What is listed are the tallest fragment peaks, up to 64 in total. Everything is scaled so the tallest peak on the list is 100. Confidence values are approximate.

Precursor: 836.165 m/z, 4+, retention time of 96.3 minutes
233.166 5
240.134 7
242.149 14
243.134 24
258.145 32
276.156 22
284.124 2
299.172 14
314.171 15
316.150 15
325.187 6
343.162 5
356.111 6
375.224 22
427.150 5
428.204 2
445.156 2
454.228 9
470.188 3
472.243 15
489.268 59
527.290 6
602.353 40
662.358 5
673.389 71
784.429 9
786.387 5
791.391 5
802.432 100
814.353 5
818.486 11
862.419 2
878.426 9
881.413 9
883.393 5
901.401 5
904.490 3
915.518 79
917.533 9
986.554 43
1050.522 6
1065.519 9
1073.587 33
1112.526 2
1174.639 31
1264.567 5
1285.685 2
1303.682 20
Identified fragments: no assignments
Best candidate: none found

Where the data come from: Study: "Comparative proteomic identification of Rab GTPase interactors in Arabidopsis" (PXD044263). Origin (species): Arabidopsis thaliana. Recorded for this sample: strain: Col-0; material: roots; treatment: naphthyl acetic acid; dose: 5 µM; time: 3 days after treatment (17 days growth); medium: 0.3x Murashige and Skoog, 1% sucrose, liquid; extract: anti-GFP co-immunoprecipitation of crosslinked microsomes. The digestion used trypsin. The spectra were recorded on Q Exactive.